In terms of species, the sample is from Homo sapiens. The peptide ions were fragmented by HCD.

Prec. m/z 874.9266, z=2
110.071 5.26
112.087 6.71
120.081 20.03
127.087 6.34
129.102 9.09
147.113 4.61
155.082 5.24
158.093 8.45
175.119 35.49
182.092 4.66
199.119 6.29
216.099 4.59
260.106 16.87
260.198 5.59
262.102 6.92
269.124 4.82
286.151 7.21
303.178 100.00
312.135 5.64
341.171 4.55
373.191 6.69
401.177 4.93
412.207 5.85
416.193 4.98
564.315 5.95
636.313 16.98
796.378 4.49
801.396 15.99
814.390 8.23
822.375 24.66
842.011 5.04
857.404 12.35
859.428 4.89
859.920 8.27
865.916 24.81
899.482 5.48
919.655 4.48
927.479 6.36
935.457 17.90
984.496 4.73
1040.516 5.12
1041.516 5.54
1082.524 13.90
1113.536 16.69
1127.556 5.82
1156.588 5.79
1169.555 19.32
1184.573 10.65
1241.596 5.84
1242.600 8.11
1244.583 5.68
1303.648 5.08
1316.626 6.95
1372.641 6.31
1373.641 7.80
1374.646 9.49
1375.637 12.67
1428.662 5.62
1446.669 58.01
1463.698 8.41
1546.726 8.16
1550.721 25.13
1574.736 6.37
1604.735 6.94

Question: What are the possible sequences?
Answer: (ac)-RSFFSFLGEAFDGAR
Probability: 99%
Could also be: none

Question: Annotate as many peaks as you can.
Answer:
- imm. R-NH3, 112.087
- imm. F, 120.081
- y1-NH3, 158.093
- y1, 175.119
- b1, 199.119
- b2-NH3, 269.124
- b2, 286.151
- y3, 303.178
- y4-NH3, 401.177
- b3-NH3, 416.193
- y6, 636.313
- b6-H2O, 796.378
- b6, 814.390
- y8, 822.375
- precursor-H2O^2, 865.916
- a7, 899.482
- b7, 927.479
- y9, 935.457
- b8, 984.496
- y10, 1082.524
- b9, 1113.536
- y11, 1169.555
- b10, 1184.573
- y12, 1316.626
- b12-H2O, 1428.662
- b12, 1446.669
- y13, 1463.698
- a14, 1546.726
- y14, 1550.721
- b14, 1574.736

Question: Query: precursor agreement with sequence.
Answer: Expected m/z 874.9232; deviation +3.9 ppm.

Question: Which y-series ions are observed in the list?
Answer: y1, y3, y6, y8, y9, y10, y11, y12, y13 and y14.

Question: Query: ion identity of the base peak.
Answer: The m/z 303.178 peak is y3, meaning the last 3 residues (GAR), charge 1+.